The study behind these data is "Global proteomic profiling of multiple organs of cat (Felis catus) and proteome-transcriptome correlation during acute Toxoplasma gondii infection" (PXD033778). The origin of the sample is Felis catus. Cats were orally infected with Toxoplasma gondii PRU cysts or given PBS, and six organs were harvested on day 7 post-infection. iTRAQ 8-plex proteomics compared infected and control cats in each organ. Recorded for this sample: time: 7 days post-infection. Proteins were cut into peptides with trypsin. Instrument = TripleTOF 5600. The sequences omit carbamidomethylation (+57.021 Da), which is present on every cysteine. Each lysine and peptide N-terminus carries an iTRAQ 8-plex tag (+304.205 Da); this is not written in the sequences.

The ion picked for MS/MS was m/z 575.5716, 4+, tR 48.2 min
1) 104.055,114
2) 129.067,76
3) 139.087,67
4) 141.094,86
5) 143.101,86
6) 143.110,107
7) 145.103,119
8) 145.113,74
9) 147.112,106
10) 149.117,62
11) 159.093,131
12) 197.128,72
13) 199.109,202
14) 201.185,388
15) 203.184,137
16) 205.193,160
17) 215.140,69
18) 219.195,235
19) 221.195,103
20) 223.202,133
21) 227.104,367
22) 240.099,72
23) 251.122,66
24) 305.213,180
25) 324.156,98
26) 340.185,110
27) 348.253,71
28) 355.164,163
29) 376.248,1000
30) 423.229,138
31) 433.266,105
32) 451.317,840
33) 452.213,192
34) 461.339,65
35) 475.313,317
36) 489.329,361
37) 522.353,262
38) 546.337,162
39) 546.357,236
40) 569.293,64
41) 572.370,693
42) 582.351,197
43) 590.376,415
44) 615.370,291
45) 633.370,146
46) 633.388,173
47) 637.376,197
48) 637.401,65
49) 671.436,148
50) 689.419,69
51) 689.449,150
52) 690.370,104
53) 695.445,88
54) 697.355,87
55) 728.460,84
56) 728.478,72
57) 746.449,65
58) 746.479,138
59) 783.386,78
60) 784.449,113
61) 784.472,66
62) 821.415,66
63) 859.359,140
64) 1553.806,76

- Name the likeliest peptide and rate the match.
  AVASLPPEQMFELMK
Conf.: 0.99

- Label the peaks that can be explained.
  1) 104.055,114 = immonium M
2) 129.067,76 = ?
3) 139.087,67 = ?
4) 141.094,86 = ?
5) 143.101,86 = ?
6) 143.110,107 = ?
7) 145.103,119 = ?
8) 145.113,74 = ?
9) 147.112,106 = ?
10) 149.117,62 = ?
11) 159.093,131 = ?
12) 197.128,72 = ?
13) 199.109,202 = ?
14) 201.185,388 = ?
15) 203.184,137 = ?
16) 205.193,160 = ?
17) 215.140,69 = ?
18) 219.195,235 = ?
19) 221.195,103 = ?
20) 223.202,133 = ?
21) 227.104,367 = ?
22) 240.099,72 = ?
23) 251.122,66 = ?
24) 305.213,180 = whole tag
25) 324.156,98 = int(PPE)
26) 340.185,110 = ?
27) 348.253,71 = a1
28) 355.164,163 = int(PEQ)
29) 376.248,1000 = b1
30) 423.229,138 = ?
31) 433.266,105 = ?
32) 451.317,840 = y1
33) 452.213,192 = int(PPEQ)
34) 461.339,65 = ?
35) 475.313,317 = b2
36) 489.329,361 = ?
37) 522.353,262 = ?
38) 546.337,162 = ?
39) 546.357,236 = b3
40) 569.293,64 = ?
41) 572.370,693 = ?
42) 582.351,197 = y2
43) 590.376,415 = ?
44) 615.370,291 = b4-H2O
45) 633.370,146 = ?
46) 633.388,173 = b4
47) 637.376,197 = ?
48) 637.401,65 = ?
49) 671.436,148 = ?
50) 689.419,69 = ?
51) 689.449,150 = ?
52) 690.370,104 = ?
53) 695.445,88 = y3
54) 697.355,87 = ?
55) 728.460,84 = b5-H2O
56) 728.478,72 = ?
57) 746.449,65 = ?
58) 746.479,138 = b5
59) 783.386,78 = ?
60) 784.449,113 = ?
61) 784.472,66 = ?
62) 821.415,66 = ?
63) 859.359,140 = ?
64) 1553.806,76 = y10

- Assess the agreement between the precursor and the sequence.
  From the calculated m/z, 575.5717, an error of -0.2 ppm follows.

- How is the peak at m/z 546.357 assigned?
  Peak at m/z 546.357, assigned b3: the first 3 residues (AVA), charge 1+.